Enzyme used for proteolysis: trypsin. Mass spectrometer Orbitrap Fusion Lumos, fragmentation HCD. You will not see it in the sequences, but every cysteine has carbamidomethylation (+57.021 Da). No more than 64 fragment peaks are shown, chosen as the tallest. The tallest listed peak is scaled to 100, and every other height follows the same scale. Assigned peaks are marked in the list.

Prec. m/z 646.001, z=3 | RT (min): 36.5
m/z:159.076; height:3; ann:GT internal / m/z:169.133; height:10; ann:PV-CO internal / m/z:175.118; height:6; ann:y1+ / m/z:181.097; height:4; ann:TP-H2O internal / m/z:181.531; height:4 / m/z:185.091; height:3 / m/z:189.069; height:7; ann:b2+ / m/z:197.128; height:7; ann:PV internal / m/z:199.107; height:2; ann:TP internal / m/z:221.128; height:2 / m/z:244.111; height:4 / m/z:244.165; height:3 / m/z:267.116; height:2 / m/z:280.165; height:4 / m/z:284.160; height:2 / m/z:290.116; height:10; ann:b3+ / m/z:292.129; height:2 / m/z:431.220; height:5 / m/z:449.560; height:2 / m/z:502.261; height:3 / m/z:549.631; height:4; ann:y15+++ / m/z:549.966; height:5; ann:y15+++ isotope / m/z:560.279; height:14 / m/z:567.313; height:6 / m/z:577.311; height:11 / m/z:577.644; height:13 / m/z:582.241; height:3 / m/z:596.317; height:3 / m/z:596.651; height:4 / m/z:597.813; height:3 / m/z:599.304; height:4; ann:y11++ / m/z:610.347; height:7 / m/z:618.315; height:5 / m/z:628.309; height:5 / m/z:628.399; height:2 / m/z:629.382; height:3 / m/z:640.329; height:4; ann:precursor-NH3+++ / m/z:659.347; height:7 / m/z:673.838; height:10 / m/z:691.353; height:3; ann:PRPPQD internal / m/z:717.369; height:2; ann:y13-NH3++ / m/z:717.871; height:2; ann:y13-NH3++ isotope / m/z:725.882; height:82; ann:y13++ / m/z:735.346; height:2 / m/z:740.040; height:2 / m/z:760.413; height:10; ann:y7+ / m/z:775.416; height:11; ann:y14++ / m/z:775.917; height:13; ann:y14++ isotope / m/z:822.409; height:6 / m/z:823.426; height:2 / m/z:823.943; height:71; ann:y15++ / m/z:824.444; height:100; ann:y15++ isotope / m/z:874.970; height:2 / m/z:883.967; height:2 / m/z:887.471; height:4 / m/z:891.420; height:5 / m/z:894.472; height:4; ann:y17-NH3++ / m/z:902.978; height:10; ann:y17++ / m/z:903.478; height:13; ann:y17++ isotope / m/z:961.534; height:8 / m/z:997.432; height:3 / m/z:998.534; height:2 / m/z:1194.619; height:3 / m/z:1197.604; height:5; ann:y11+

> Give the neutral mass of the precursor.
It comes to 1934.981 Da, via (m/z − 1.00728) × 3.

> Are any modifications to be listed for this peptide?
No.

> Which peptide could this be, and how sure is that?
MGTPVPRPPQDMGQIGVR - 99%